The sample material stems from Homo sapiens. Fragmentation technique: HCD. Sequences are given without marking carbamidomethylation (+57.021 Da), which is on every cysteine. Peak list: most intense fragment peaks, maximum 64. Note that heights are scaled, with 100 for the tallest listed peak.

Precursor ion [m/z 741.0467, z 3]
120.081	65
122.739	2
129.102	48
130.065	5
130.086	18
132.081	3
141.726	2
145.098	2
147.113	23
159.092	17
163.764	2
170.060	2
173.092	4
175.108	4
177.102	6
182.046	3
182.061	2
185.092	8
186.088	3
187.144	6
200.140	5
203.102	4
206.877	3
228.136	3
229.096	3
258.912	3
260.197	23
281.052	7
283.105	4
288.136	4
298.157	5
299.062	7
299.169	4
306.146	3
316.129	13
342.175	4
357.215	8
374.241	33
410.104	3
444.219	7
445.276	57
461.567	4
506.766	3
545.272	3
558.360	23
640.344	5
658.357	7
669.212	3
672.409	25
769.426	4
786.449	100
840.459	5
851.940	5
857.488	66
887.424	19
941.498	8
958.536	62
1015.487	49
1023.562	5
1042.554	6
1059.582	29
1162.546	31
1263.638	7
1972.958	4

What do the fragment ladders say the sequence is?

The neutral mass of the precursor (m/z 741.0467, 3+) is 2220.118 Da.

y ladder (C-terminus first), start = water + proton (19.018):
y1 147.113: +128.095 = K
y2 260.197: +113.084 = L/I
y3 374.241: +114.044 = N
y4 445.276: +71.035 = A
y5 558.360: +113.084 = L/I
y6 672.409: +114.049 = N
y7 786.449: +114.040 = N
y8 857.488: +71.039 = A
y9 958.536: +101.048 = T
y10 1059.582: +101.046 = T
Last y ion to whole peptide (MH+): 1161.54 = residues not identified by this step

b series read N-terminus first; origin at a proton (1.007):
b ion 444.219: +443.212 = residues not identified by this step
b ion 545.272: +101.053 = T
b ion 658.357: +113.085 = L/I
b ion 887.424: +229.067 = tentatively D + N, order unknown
b ion 1015.487: +128.063 = tentatively Q, or A + G, order unknown
b ion 1162.546: +147.059 = F

Partial sequence: <gap 443.212>TL<gap 229.067><gap 128.063>FTTANNLANLK. L is written for L/I.

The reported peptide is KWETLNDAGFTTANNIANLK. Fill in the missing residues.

443.212 = KWE (calculated 443.217)
229.067 = ND (calculated 229.070)
128.063 = AG (calculated 128.059)
Peptide mass: 2220.117 Da (calculated).

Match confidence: 99%
Assignments: 147.113 is y1, 260.197 is y2, 374.241 is y3, 445.276 is y4, 558.360 is y5, 672.409 is y6, 786.449 is y7, 857.488 is y8, 958.536 is y9, 1059.582 is y10, 444.219 is b3, 545.272 is b4, 658.357 is b5, 887.424 is b7, 1015.487 is b9, 1162.546 is b10, 129.102 is y1-H2O, 130.086 is y1-NH3, 357.215 is y3-NH3, 769.426 is y7-NH3, 840.459 is y8-NH3, 941.498 is y9-NH3, 1042.554 is y10-NH3, 298.157 is b2-NH3, 640.344 is b5-H2O, 145.098 is internal TA-CO, 173.092 is internal TA, 175.108 is internal TT-CO, 185.092 is internal TT-H2O, 186.088 is internal AN, 200.140 is internal LN-CO, 203.102 is internal TT, 228.136 is internal LN, 288.136 is internal WE-CO, 306.146 is internal GFT, 316.129 is internal WE, 342.175 is internal NNI, 120.081 is imm(F), 159.092 is imm(W)